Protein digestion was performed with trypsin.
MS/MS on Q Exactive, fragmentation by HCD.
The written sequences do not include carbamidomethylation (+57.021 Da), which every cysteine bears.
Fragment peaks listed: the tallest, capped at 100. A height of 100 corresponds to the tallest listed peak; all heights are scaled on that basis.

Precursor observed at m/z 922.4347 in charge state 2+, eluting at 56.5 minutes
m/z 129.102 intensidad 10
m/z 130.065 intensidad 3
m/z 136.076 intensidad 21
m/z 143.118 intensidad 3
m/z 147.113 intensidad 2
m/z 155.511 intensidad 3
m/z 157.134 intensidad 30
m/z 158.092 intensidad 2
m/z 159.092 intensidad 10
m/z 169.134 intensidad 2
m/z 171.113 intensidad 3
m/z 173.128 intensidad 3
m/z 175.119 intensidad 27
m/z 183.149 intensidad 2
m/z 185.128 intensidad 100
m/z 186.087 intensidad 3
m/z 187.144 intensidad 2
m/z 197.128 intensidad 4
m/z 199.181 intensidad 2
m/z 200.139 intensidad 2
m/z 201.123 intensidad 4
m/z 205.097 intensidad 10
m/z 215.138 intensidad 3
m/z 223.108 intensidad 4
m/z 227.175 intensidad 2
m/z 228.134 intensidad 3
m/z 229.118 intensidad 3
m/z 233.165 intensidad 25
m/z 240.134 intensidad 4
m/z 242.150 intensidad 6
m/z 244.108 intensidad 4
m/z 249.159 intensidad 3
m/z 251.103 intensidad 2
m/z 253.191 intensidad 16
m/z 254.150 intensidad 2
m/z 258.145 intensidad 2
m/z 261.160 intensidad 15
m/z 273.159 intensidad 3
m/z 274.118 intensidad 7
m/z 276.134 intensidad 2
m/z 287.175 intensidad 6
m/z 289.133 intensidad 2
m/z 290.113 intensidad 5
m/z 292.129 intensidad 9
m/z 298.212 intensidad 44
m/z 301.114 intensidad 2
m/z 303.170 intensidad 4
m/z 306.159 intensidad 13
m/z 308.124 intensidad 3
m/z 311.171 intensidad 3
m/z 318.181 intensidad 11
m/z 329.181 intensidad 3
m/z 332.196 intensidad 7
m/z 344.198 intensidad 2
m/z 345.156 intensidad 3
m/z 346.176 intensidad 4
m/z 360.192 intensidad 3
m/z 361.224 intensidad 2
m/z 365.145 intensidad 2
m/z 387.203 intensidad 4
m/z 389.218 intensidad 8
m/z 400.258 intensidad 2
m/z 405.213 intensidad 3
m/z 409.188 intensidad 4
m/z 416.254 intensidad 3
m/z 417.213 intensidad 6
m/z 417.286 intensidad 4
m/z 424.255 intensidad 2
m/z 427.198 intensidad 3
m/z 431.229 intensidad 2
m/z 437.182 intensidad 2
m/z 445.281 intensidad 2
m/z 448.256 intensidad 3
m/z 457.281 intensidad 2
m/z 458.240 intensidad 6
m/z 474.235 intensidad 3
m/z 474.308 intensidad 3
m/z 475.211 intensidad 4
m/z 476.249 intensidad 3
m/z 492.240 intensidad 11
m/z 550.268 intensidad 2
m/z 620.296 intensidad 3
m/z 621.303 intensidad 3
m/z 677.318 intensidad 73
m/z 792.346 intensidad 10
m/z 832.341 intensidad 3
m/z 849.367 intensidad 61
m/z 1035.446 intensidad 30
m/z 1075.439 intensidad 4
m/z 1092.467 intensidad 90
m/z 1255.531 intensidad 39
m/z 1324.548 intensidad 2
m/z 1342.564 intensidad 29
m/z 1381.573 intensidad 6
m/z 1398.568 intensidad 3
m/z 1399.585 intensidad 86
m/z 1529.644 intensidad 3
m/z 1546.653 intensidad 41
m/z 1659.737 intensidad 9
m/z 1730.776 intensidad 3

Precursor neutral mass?
The value is 1842.855 Da, the product of (m/z − 1.00728) and 2.

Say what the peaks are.
185.128 b2; 1092.467 y9; 1399.585 y12; 677.318 y5; 849.367 y7; 298.212 b3; 1546.653 y13; 1255.531 y10; 157.134 a2; 1035.446 y8; 1342.564 y11; 175.119 y1; 233.165 internal LF-CO; 136.076 immonium Y; 261.160 internal LF; 306.159 y2; 492.240 y3; 318.181 internal LFG; 792.346 y6; 159.092 immonium W; 205.097 internal FG; 1659.737 y14; 292.129 internal FGS; 389.218 internal ALFG; 274.118 internal FGS-H2O; 332.196 internal ALF; 1381.573 y12-H2O; 290.113 internal GSY-H2O; 417.286 a4; 223.108 internal SY-CO; 244.108 internal GW; 1075.439 y9-NH3; 475.211 y3-NH3; 832.341 y7-NH3; 308.124 internal GSY; 186.087 internal GQ; 1730.776 y15; 405.213 internal LFGS; 620.296 y4; 158.092 y1-NH3; 365.145 internal GSYG; 251.103 internal SY; 445.281 b4; 289.133 y2-NH3; 1324.548 y11-H2O; 301.114 internal DGQ

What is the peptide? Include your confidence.
IALFGSYGWGDGQWMR (0.99)

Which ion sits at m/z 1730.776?
You are looking at y15 at m/z 1730.776, which corresponds to the last 15 residues (ALFGSYGWGDGQWMR), charge 1+.

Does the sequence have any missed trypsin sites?
The peptide contains none.

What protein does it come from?
Flavodoxin (ROSINTL182_08617, C7GFB2), residues 96 to 111 (shared; other genes: 1).

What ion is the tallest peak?
Assignment for m/z 185.128: b2, i.e. the first 2 residues (IA), charge 1+.